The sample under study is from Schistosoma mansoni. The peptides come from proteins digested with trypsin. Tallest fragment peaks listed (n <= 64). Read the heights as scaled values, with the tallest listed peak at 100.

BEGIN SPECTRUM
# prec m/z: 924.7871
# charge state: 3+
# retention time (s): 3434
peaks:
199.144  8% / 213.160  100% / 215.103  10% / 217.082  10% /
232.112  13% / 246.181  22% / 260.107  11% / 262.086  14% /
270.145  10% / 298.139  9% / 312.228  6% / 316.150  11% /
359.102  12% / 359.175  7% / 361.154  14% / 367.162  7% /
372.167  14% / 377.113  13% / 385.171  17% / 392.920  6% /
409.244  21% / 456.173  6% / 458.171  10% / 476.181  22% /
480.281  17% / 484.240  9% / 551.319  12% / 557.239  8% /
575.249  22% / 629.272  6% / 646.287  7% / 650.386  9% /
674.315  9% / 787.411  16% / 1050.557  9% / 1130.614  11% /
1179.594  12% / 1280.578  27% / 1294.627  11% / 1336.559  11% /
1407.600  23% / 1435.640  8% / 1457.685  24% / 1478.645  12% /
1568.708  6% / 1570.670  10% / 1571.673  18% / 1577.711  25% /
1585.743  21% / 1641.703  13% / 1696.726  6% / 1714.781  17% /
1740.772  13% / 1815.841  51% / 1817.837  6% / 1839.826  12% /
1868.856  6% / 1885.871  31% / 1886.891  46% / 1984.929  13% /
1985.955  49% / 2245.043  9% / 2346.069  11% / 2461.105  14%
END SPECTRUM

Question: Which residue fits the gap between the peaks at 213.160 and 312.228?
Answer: The step is 99.068; valine (V) has residue mass 99.068 and matches it.

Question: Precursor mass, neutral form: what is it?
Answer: That works out to 2771.339 Da: (m/z − 1.00728) × 3.

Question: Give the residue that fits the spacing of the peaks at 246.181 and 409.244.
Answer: Observed 163.063, residue mass 163.063, matched to tyrosine (Y).

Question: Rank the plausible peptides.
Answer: IVVDTC[+57.0215]VVATEQYDEERDVAAYVK, probability 99%

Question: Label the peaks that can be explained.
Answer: 199.144 internal VV, 213.160 b2, 215.103 internal VD, 217.082 internal DT, 232.112 internal C[+57.0215]V-CO, 246.181 y2, 260.107 internal C[+57.0215]V, 262.086 internal TC[+57.0215], 298.139 internal VDT-H2O, 312.228 b3, 316.150 internal VDT, 359.102 internal DTC[+57.0215]-H2O, 359.175 internal C[+57.0215]VV, 361.154 internal TC[+57.0215]V, 377.113 internal DTC[+57.0215], 409.244 y3, 476.181 internal VDTC[+57.0215], 480.281 y4, 551.319 y5, 650.386 y6, 1050.557 y9, 1179.594 y10, 1294.627 y11, 1457.685 y12, 1568.708 y13-NH3, 1585.743 y13, 1714.781 y14, 1815.841 y15, 1868.856 y16-H2O, 1886.891 y16, 1985.955 y17, 2245.043 y19, 2346.069 y20, 2461.105 y21

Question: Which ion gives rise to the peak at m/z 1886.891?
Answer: The peak at m/z 1886.891 comes from y16, that is, the last 16 residues (ATEQYDEERDVAAYVK), charge 1+.

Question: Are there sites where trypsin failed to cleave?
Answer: missed=1; after R17.

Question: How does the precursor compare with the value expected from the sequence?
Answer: The expected m/z is 924.7847, making the error +2.6 ppm.

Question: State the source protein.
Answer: Dynein light chain (G4LY04), residues 20 to 43.